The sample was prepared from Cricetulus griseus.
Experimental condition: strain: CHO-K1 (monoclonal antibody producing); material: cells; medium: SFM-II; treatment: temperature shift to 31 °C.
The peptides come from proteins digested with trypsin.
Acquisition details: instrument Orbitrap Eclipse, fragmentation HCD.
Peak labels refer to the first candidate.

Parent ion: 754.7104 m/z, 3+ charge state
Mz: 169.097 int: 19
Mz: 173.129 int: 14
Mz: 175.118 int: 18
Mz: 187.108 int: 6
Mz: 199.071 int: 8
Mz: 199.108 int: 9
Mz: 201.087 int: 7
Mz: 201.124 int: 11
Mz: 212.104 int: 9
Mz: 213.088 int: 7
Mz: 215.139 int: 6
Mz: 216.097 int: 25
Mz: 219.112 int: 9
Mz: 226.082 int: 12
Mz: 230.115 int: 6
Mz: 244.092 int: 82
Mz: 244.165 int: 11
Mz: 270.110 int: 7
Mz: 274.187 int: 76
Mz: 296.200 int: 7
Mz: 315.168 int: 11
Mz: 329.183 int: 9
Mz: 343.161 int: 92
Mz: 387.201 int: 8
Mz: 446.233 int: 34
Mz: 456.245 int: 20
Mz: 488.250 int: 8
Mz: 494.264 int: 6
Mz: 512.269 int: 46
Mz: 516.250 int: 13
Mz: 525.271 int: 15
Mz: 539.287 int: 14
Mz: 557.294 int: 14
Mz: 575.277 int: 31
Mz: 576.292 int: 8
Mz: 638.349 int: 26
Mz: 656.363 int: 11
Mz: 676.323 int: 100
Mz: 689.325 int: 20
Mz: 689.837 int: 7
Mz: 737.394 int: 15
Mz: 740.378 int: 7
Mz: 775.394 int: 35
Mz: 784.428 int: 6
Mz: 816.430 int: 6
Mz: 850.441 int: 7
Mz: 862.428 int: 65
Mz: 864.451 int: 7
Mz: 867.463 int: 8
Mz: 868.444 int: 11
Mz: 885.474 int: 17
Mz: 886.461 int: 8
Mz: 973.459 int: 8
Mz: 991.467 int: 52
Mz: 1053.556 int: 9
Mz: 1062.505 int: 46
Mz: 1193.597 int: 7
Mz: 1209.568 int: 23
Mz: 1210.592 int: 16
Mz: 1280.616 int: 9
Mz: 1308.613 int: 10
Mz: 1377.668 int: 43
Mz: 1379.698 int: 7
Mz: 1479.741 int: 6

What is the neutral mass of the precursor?
M = (m/z − 1.00728) × 3 = 2261.109 Da.

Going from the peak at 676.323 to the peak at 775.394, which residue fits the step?
A residue mass of 99.068, that of valine (V), matches the observed gap of 99.071.

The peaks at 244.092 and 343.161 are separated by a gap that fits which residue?
Difference 99.069, in line with valine (V) (residue mass 99.068).

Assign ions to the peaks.
175.118 y1; 274.187 y2; 446.233 y4; 575.277 y5; 676.323 y6; 775.394 y7; 862.428 y8; 991.467 y9; 1062.505 y10; 1209.568 y11; 1280.616 y12; 1377.668 y13; 689.325 y13 2+; 244.092 b2; 343.161 b3; 456.245 b4; 557.294 b5; 656.363 b6; 784.428 b7; 885.474 b8; 1053.556 b10; 973.459 y9-H2O; 226.082 b2-H2O; 539.287 b5-H2O; 638.349 b6-H2O; 867.463 b8-H2O; 868.444 b8-NH3; 216.097 a2; 315.168 a3; 169.097 internal PA; 173.129 internal TV-CO; 187.108 internal SV; 199.108 internal TP; 201.087 internal AE; 201.124 internal TV; 212.104 internal QT-H2O; 215.139 internal IT; 219.112 internal AF; 230.115 internal QT; 329.183 internal TVQ; 387.201 internal PAFA

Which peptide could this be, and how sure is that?
NEVITVQTPAFAESVTEGDVR - very high

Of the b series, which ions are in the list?
b2, b3, b4, b5, b6, b7, b8 and b10.

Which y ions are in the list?
y1, y2, y4, y5, y6, y7, y8, y9, y10, y11, y12 and y13.

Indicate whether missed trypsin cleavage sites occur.
The peptide contains none.

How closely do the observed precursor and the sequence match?
The calculated value is m/z 754.7131, and the resulting error is -3.6 ppm.